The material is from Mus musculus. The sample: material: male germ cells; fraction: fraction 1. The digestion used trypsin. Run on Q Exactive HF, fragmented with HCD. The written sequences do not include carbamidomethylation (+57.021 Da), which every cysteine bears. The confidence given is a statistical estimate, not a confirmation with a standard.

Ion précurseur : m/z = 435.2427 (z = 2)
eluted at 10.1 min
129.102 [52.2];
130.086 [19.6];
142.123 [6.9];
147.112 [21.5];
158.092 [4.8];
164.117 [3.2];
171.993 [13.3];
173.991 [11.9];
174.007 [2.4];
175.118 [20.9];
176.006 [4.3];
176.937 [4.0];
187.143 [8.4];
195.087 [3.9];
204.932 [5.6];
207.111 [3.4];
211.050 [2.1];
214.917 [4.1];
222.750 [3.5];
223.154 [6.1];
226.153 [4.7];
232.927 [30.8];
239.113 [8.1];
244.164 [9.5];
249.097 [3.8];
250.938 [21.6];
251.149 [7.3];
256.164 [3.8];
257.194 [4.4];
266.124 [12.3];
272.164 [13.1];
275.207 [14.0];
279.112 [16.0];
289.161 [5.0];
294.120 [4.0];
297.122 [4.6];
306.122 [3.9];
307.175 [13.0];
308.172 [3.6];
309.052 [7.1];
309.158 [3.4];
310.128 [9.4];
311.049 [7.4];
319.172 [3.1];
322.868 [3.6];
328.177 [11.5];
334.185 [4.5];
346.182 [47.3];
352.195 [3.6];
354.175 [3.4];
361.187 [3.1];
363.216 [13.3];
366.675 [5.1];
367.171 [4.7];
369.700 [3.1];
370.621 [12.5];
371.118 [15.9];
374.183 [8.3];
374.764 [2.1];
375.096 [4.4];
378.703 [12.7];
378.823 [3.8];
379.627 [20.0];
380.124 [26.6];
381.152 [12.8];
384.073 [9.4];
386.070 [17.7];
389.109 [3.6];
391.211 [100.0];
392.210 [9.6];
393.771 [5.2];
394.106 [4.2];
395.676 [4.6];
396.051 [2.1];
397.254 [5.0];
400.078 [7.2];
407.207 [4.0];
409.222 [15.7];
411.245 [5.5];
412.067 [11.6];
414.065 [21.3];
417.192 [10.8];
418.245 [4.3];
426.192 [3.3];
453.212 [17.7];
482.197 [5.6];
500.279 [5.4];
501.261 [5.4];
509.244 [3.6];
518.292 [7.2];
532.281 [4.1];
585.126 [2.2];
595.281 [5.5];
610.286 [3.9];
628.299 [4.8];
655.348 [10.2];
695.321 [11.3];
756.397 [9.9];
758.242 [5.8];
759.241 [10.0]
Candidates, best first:
1) LTHQDKK	high
Modified residues: none | Chemical formula: C37H64N12O12 | Error: -6.7 ppm | Share of listed intensity explained: 20% | Cleavages seen: 5 of 6 | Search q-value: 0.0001 | Source protein: E3 ubiquitin-protein ligase TRIP12 (Trip12, G5E870) | Protein positions: 617-623
Fragment assignments:
129.102,y1-H2O
130.086,y1-NH3
147.112,y1
187.143,a2
257.194,y2-H2O
275.207,y2
319.172,y5-H2O++
328.177,y5++
334.185,b3-H2O
352.195,b3
369.700,y6-H2O++
378.703,y6++
500.279,y4-H2O
501.261,y4-NH3
518.292,y4
595.281,b5
655.348,y5
756.397,y6